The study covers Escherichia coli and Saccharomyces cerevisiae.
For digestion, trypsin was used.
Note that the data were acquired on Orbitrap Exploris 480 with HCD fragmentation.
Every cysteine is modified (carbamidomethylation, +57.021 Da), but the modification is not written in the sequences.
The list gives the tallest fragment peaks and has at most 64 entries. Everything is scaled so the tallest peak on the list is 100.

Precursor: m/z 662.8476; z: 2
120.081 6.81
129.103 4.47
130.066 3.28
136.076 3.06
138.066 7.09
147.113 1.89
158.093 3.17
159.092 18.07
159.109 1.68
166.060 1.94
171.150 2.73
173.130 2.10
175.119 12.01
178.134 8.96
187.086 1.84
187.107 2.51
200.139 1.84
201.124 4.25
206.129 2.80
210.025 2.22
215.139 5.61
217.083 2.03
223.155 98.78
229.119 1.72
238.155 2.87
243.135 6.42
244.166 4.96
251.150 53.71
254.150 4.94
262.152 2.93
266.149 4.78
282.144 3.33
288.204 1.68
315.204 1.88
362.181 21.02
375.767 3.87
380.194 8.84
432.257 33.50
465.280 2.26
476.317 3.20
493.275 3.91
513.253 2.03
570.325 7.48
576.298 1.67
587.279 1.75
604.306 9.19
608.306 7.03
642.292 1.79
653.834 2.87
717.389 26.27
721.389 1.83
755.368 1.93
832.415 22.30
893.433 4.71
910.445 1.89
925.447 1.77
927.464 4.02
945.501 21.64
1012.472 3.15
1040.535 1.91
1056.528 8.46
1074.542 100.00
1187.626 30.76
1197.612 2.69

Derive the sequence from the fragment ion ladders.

Precursor m/z 662.8476, charge 2+, neutral mass 1323.681 Da.

y ions read from the C-terminal end; the starting point is water plus a proton (19.018):
y1 175.119: +156.101 = R
y2 288.204: +113.085 = L/I
y4 432.257: +144.053 = a gap that could be G + S
y6 604.306: +172.049 = a gap that could be D + G
y7 717.389: +113.083 = L/I
y8 832.415: +115.026 = D
y9 945.501: +113.086 = L/I
y10 1074.542: +129.041 = E
y11 1187.626: +113.084 = L/I
Gap between the last y ion and the whole peptide (MH+): 137.06 = H

Take a proton (1.007) as the start and read the b series from the N-terminus:
b2 251.150: +250.143 = a gap that could be H + L/I
b3 380.194: +129.044 = E
b4 493.275: +113.081 = L/I
b5 608.306: +115.031 = D
b6 721.389: +113.083 = L/I
b8 893.433: +172.044 = a gap that could be D + G

The steps fix HLELDL{172.044}{144.053}LR, where a mass stands for residues that they leave open. Leu and Ile weigh the same, so both are written L.

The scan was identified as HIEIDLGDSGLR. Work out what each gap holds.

172.044: GD, 172.048 by calculation
144.053: SG, 144.053 by calculation
Whole peptide: calculated 1323.678 Da, measured 1323.681.

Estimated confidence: 99%
What each peak is: {"y(1)-NH3": 158.093, "y(1)": 175.119, "ID-CO internal": 201.124, "IE-CO internal": 215.139, "a(2)": 223.155, "ID internal": 229.119, "IE internal": 243.135, "b(2)": 251.150, "y(2)": 288.204, "b(3)-H2O": 362.181, "b(3)": 380.194, "y(4)": 432.257, "a(4)": 465.280, "b(4)": 493.275, "y(6)-NH3": 587.279, "y(6)": 604.306, "b(5)": 608.306, "y(7)": 717.389, "b(6)": 721.389, "y(8)": 832.415, "b(8)": 893.433, "y(9)": 945.501, "y(10)-H2O": 1056.528, "y(10)": 1074.542, "y(11)": 1187.626}